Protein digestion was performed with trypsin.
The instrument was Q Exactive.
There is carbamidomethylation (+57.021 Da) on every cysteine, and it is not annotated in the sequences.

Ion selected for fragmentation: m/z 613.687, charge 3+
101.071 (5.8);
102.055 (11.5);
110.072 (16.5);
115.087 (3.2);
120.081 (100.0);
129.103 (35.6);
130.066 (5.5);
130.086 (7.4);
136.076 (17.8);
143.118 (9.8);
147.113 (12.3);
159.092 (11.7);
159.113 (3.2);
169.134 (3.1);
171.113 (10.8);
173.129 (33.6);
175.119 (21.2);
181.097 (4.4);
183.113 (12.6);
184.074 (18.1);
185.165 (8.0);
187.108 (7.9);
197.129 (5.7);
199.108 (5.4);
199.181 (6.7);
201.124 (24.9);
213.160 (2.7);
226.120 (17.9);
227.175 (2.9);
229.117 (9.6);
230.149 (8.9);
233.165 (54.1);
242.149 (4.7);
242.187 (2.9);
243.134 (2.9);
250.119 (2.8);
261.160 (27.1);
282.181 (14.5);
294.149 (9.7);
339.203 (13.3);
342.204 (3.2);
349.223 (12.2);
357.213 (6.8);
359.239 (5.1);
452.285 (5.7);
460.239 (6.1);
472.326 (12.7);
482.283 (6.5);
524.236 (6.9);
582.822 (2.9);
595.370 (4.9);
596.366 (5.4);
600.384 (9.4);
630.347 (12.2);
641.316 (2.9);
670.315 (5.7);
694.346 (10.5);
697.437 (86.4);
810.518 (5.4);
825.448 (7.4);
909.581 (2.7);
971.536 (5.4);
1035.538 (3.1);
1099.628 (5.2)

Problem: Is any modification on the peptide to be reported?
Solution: The answer is no.

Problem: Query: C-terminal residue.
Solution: R, that is, arginine.

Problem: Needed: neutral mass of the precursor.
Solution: 1838.039 Da, which is the difference m/z − 1.00728 multiplied by 3.

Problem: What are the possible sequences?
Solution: VSVDTWLEVIPQLIAR
Certainty: 0.99

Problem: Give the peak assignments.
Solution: 697.437 y6, 175.119 y1, 339.203 internal IPQ, 472.326 y4, 349.223 y6++, 159.092 immonium W, 102.055 immonium E, 600.384 y5, 187.108 b2, 101.071 immonium Q, 670.315 b6-H2O, 452.285 internal IPQL, 810.518 y7, 359.239 y3, 342.204 internal LEV, 159.113 a2, 909.581 y8